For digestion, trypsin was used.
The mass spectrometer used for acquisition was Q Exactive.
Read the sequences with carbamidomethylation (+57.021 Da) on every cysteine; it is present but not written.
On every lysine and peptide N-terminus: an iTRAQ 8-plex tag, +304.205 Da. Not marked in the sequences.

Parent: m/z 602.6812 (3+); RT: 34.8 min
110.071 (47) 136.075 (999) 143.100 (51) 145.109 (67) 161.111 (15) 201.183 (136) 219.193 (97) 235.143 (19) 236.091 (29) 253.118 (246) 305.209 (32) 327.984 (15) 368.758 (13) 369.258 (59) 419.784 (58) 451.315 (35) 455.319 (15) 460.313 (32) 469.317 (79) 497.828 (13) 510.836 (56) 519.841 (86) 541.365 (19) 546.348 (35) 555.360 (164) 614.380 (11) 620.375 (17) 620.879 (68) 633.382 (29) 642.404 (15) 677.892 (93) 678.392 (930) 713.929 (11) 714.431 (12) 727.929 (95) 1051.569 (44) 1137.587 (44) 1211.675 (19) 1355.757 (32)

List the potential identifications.
* KTVTAMDVVYA	very high

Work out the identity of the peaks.
136.075 -> immonium Y, 253.118 -> y(2), 305.209 -> tag ion, 369.258 -> b(1) 2+, 419.784 -> b(2) 2+, 460.313 -> b(3)-H2O 2+, 469.317 -> b(3) 2+, 510.836 -> b(4)-H2O 2+, 519.841 -> b(4) 2+, 546.348 -> b(5)-H2O 2+, 555.360 -> b(5) 2+, 620.879 -> b(6) 2+, 678.392 -> b(7) 2+, 727.929 -> b(8) 2+